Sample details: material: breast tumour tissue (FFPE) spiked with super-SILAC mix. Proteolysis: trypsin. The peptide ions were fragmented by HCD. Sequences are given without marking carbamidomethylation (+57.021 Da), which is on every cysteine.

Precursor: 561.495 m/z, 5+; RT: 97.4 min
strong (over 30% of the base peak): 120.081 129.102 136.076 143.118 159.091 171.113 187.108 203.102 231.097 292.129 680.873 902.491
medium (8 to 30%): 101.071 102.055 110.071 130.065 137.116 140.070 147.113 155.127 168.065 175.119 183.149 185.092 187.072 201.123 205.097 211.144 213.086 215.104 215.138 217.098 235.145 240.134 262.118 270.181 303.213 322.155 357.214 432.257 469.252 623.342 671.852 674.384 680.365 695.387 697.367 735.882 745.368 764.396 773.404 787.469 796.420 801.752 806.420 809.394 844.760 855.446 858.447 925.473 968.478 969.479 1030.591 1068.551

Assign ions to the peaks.
y(1) 175.119
y(2) 303.213
y(3) 432.257
y(5) 674.384
y(6) 787.469
y(7) 902.491
y(8) 1030.591
y(10)++ 623.342
y(11)++ 680.365
y(12)++ 773.404
y(20)+++ 801.752
y(21)+++ 844.760
b(2) 171.113
y(11)-NH3++ 671.852
y(12)-H2O++ 764.396
a(2) 143.118
internal-VT 201.123
internal-TE-CO 203.102
internal-TE-H2O 213.086
internal-TE 231.097
internal-PAA 240.134
internal-KDI 357.214
immonium Q 101.071
immonium E 102.055
immonium Y 136.076
immonium W 159.091

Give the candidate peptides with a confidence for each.
AVTELGRPAAEYWNSQKDILEEKR (almost certain)

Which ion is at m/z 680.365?
Ion y(11)++ is the peak at m/z 680.365: the last 11 residues (NSQKDILEEKR), charge 2+.

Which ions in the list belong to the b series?
b2.